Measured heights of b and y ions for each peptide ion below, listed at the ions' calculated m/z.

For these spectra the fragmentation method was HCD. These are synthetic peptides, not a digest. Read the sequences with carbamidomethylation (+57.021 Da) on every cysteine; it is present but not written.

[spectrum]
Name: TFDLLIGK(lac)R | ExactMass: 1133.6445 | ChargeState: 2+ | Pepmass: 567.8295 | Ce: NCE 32
peak;Ion m/z;Rel. Int.;annotation
1;175.119;100;y1
2;886.536;83;y7
3;364.150;74;b3
4;545.341;71;y4
5;658.425;62;y5
6;432.257;57;y3
7;249.123;37;b2
8;771.509;35;y6
9;477.234;19;b4
10;375.235;17;y2
11;590.318;6;b5
12;386.258;4;y6++
13;480.774;3;b8++
14;517.306;2;y8++
15;273.174;2;y4++

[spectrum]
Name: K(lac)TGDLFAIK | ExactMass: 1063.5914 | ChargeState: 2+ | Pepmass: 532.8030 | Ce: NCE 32
peak;Ion m/z;Rel. Int.;annotation
1;763.435;100;y7
2;147.113;79;y1
3;864.483;62;y8
4;260.197;37;y2
5;302.171;25;b2
6;331.234;21;y3
7;474.219;17;b4
8;591.386;12;y5
9;805.409;10;b7
10;478.302;9;y4
11;296.197;5;y5++
12;734.372;4;b6
13;432.745;2;y8++
14;706.413;2;y6

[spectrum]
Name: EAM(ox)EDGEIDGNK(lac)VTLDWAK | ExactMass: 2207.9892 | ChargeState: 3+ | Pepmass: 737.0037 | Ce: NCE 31
peak;Ion m/z;Rel. Int.;annotation
1;733.388;100;y6
2;832.456;64;y7
3;147.113;39;y1
4;218.150;34;y2
5;519.256;29;y4
6;404.229;27;y3
7;632.340;21;y5
8;477.165;16;b4
9;778.256;14;b7
10;1177.431;10;b11
11;1318.664;9;y11
12;1146.615;8;y9
13;649.213;8;b6
14;1032.572;6;y8
15;891.340;6;b8
16;516.790;6;y8++
17;592.192;6;b5
18;348.122;4;b3
19;573.811;3;y9++
20;1203.637;2;y10
21;1063.388;1;b10
22;716.378;1;y12++
23;416.732;1;y7++
24;1431.748;1;y12

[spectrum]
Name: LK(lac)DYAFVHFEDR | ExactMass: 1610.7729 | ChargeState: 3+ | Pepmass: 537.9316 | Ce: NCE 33
peak;Ion m/z;Rel. Int.;annotation
1;703.316;100;y5
2;566.257;65;y4
3;802.384;52;y6
4;949.453;46;y7
5;352.162;42;y5++
6;1020.490;33;y8
7;175.119;30;y1
8;649.794;29;y10++
9;510.749;23;y8++
10;290.146;22;y2
11;749.852;18;y11++
12;592.280;18;y9++
13;475.230;16;y7++
14;419.188;15;y3
15;314.207;14;b2
16;1183.553;13;y9
17;401.696;12;y6++
18;429.234;9;b3
19;1298.580;7;y10
20;663.335;4;b5
21;810.403;3;b6
22;455.239;2;b7++
23;909.472;1;b7
24;523.769;1;b8++

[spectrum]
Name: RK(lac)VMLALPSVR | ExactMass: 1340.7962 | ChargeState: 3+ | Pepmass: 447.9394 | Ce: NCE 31
peak;Ion m/z;Rel. Int.;annotation
1;458.272;100;y4
2;771.455;51;b6
3;175.119;46;y1
4;587.333;35;b4
5;229.640;22;y4++
6;456.293;22;b3
7;286.182;14;y5++
8;642.393;14;y6
9;361.219;13;y3
10;700.417;13;b5
11;571.356;8;y5
12;884.539;6;b7
13;386.231;2;b6++
14;274.187;1;y2
15;886.518;1;y8
16;228.650;1;b3++
17;350.712;1;b5++
18;755.477;1;y7

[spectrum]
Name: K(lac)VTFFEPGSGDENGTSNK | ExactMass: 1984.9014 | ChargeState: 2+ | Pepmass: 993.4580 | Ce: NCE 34
peak;Ion m/z;Rel. Int.;annotation
1;1162.497;100;y12
2;300.192;38;b2
3;401.239;38;b3
4;749.342;13;y7
5;620.300;13;y6
6;147.113;13;y1
7;506.257;11;y5
8;348.188;10;y3
9;1291.540;10;y13
10;1065.444;10;y11
11;1008.423;9;y10
12;1438.608;9;y14
13;1686.724;9;y16
14;548.308;7;b4
15;864.369;7;y8
16;581.752;6;y12++
17;921.391;6;y9

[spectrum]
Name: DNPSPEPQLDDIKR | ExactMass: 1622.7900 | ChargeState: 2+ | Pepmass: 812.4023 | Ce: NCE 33
peak;Ion m/z;Rel. Int.;annotation
1;1210.643;100;y10
2;984.547;76;y8
3;492.777;48;y8++
4;175.119;48;y1
5;605.825;24;y10++
6;230.077;23;b2
7;327.130;17;b3
8;1297.675;16;y11
9;697.867;15;y12++
10;416.298;10;y3
11;1394.727;9;y12
12;649.341;8;y11++
13;1113.590;7;y9
14;646.352;7;y5
15;531.325;7;y4

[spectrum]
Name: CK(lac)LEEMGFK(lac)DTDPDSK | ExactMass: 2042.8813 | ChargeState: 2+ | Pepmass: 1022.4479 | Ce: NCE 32
peak;Ion m/z;Rel. Int.;annotation
1;446.225;100;y4
2;1181.532;59;y10
3;662.299;33;y6
4;1312.573;27;y11
5;234.145;26;y2
6;1683.742;17;y14
7;147.113;16;y1
8;1570.658;15;y13
9;920.385;14;b7
10;1124.511;13;y9
11;977.442;11;y8
12;777.326;11;y7
13;474.238;7;b3
14;1267.570;7;b9
15;1441.615;7;y12
16;799.839;7;b12++
17;561.251;2;y5

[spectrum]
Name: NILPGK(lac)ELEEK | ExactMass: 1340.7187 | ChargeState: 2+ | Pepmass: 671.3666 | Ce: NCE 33
peak;Ion m/z;Rel. Int.;annotation
1;1001.515;100;y8
2;228.134;62;b2
3;501.261;31;y8++
4;1114.599;26;y9
5;341.218;20;b3
6;147.113;15;y1
7;904.462;14;y7
8;518.282;7;y4
9;276.155;5;y2
10;557.803;4;y9++
11;647.325;4;y5
12;847.441;4;y6